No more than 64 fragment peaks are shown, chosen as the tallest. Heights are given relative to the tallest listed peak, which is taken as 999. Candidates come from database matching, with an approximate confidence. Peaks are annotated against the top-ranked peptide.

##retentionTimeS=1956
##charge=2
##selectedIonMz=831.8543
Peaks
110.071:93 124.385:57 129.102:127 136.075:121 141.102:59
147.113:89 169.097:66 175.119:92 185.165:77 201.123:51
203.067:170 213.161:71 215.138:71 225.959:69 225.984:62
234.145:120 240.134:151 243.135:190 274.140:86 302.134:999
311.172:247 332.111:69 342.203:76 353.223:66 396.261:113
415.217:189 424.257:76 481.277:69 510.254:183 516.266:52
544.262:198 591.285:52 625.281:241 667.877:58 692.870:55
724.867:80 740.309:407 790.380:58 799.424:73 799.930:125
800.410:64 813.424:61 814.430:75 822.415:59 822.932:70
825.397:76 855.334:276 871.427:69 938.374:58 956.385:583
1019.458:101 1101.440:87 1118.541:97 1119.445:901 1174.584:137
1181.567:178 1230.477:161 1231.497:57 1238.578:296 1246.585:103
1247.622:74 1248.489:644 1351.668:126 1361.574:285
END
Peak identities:
mz,ion
147.113,y_1
234.145,y_2
510.254,y_4
625.281,y_5
740.309,y_6
855.334,y_7
956.385,y_8
1119.445,y_9
1248.489,y_10
1361.574,y_11
203.067,b_2
302.134,b_3
415.217,b_4
544.262,b_5
129.102,y_1-H2O
938.374,y_8-H2O
1101.440,y_9-H2O
1230.477,y_10-H2O
274.140,a_3
516.266,a_5
185.165,VL-CO internal
213.161,VL internal
215.138,LE-CO internal
243.135,LE internal
332.111,TDD internal
342.203,VLE internal
136.075,imm. Y
ID: SDVLEYTDDDFESK (very strong)
Modified residues: none | Molecular formula: C71H103N15O31 | Theoretical neutral mass: 1661.6944 Da | Mass error: -0.2 ppm | Backbone bonds with an ion: 11 of 13 | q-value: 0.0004 | Observed mass: 1661.694 Da | Termini: one end was not made by the enzyme | Residues the ladder does not order: S1-D2, F11-E12

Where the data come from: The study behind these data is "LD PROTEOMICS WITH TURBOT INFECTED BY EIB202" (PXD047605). The sample derives from Scophthalmus maximus. Recorded for this sample: material: liver lipid droplets; time: 48 hours post-injection; treatment: PBS injection (control). Cleaved with trypsin. Measured on Q Exactive HF (HCD).